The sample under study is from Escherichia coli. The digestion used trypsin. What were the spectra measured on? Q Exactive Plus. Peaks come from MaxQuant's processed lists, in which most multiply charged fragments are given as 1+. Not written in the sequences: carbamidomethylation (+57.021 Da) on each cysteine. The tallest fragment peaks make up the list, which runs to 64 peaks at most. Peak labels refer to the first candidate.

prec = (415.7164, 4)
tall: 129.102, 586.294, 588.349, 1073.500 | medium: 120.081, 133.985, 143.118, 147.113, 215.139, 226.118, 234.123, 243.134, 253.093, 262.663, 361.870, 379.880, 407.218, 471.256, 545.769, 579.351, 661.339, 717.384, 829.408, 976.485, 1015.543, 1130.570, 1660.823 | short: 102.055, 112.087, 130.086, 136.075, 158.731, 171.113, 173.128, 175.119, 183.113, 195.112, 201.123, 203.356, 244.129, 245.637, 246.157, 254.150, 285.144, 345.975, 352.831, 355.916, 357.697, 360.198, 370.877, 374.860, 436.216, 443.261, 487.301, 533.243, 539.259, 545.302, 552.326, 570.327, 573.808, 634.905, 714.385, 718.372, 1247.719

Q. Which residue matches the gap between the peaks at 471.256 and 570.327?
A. The step is 99.071; valine (V) has residue mass 99.068 and matches it.

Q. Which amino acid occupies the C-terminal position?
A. Arginine, R.

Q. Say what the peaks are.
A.
102.055	imm E
112.087	imm R-NH3
120.081	imm F
175.119	y1
246.157	y2
357.697	y6²⁺
360.198	y3
407.218	b7-H2O²⁺
443.261	a4
471.256	b4
545.769	y9²⁺
570.327	b5
586.294	y5
714.385	y6
829.408	y7
976.485	y8
1073.500	y9-NH3

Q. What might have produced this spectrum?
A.
1. KVNEVNFDKPENAR (high)